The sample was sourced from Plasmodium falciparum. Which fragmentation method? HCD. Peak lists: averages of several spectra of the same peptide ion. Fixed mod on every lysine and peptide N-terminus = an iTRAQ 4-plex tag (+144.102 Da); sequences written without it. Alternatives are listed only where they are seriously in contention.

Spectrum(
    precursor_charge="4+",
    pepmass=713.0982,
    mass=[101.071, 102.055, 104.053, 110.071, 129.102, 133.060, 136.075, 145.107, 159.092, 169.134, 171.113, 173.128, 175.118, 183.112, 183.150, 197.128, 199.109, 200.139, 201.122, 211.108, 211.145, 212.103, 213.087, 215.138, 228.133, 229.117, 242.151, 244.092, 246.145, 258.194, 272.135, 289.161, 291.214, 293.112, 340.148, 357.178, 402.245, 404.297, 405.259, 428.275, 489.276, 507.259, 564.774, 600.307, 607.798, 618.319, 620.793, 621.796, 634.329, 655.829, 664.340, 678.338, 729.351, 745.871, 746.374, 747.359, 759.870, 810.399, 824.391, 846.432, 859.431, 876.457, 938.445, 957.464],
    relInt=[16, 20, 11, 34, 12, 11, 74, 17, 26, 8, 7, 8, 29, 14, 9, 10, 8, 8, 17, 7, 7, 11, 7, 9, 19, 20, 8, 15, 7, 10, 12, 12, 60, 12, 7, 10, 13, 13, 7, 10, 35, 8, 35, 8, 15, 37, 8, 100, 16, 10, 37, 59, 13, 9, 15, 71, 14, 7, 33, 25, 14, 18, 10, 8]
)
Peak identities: y1 +R at 175.118, y2 +N at 289.161, y3 +L at 402.245, y4 +S at 489.276, y5 +E at 618.319, y6 +E at 747.359, y7 +V at 846.432, b1 +I at 258.194, b4 +DNF at 634.329, b6 +LE at 876.457, b7 2+ +H at 507.259, b8 2+ +D at 564.774, b9 2+ +N at 621.796, b10 2+ +I at 678.338, b11 2+ +Y at 759.870, b12 2+ +E at 824.391, b14 2+ +LD at 938.445, y2-NH3 at 272.135, y5-H2O at 600.307, y6-H2O at 729.351, y8-NH3 at 957.464, b6-NH3 at 859.431, int. SL-CO at 173.128, int. SL-H2O at 183.112, int. NI-CO at 200.139, int. SL at 201.122, int. NI at 228.133, int. LD at 229.117, int. DQ at 244.092, int. YE at 293.112, int. LDQ at 357.178, imm Q at 101.071, imm E at 102.055, imm H at 110.071, imm Y at 136.075, tag ion at 145.107
Top hit: IDNFLEHDNIYELDQVEESLNR (0.99)
Elemental formula: C121[13C]3H189N32[15N]O44 | Explained intensity: 71% | Stretches of unproven order: D2-F4, L5-E6, L13-D14